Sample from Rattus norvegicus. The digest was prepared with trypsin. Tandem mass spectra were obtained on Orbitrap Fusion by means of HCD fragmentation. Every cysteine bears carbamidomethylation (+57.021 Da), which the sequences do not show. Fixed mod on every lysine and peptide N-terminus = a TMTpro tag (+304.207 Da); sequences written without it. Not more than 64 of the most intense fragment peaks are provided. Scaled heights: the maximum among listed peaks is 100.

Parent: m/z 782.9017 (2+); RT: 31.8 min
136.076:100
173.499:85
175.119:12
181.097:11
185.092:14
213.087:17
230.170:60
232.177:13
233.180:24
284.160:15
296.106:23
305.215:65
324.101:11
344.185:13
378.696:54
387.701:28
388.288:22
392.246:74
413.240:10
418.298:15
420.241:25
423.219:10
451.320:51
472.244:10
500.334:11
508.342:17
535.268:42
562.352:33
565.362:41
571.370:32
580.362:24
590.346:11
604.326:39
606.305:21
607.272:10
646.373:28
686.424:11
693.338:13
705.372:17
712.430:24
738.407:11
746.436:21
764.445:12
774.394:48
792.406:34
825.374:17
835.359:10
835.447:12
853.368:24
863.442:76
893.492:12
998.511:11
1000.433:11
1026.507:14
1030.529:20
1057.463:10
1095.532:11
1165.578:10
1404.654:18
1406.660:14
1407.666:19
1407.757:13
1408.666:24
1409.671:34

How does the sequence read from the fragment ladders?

Precursor m/z 782.9017 at 2+ works out to 1563.789 Da neutral mass.

y series (read from the C-terminus; start 19.018, water plus a proton):
y1 451.320: +432.302 = K(+304.21)
y2 508.342: +57.022 = G
y3 565.362: +57.020 = G
y4 712.430: +147.068 = F
y 1030.529: +318.099 = an unread stretch
From the final y ion to the whole peptide (MH+): 534.27 = maybe D + D, after taking off the terminal +304.21

The b ions, taken from the N-terminus, build up from a proton (1.007):
b1 420.241: +419.234 = D with the terminal +304.21
b2 535.268: +115.027 = D
b3 606.305: +71.037 = A
b4 693.338: +87.033 = S
b5 853.368: +160.030 = C(+57.02)
b6 1000.433: +147.065 = F
b7 1057.463: +57.030 = G
Remainder from the last b ion to MH+ minus water: 489.32 = a mass that would fit G + K(+304.21)

The peptide DDASCFGGK is the match, with a theoretical mass of 1563.785 Da.

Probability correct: 0.99
Peak assignments:
  305.215 whole tag
  392.246 a1
  420.241 b1
  451.320 y1
  508.342 y2
  535.268 b2
  565.362 y3
  606.305 b3
  693.338 b4
  712.430 y4
  825.374 a5
  835.359 b5-H2O
  853.368 b5
  1000.433 b6
  1030.529 y7
  1057.463 b7